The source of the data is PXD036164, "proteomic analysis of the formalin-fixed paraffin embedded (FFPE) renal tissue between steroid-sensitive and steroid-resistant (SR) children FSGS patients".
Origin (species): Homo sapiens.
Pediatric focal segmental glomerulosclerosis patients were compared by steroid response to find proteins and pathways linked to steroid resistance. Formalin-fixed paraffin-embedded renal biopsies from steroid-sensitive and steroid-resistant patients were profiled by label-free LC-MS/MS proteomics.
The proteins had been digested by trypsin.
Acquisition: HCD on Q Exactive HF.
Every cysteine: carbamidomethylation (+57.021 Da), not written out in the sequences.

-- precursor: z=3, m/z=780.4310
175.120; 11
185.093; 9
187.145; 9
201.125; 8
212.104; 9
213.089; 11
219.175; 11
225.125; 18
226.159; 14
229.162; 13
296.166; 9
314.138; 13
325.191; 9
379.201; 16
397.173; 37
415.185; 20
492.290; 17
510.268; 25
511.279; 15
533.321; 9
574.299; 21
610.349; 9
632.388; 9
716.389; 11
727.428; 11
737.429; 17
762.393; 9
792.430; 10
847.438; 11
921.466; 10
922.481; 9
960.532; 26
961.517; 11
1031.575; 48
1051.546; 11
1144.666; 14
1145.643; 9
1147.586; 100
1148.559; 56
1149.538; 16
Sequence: (fo)-VPATLQVLQTLPEENYQVLR
Certainty: 0.35
Precursor neutral mass: 2338.271 Da
Fragment assignments: y1 +R at 175.120 | y6 at 792.430 | y7 +E at 921.466 | y9 +PE at 1147.586 | y9^2 at 574.299 | b2 +(fo)-VP at 225.125 | b3 +A at 296.166 | b7 at 737.429 | b4-H2O at 379.201 | b5-H2O at 492.290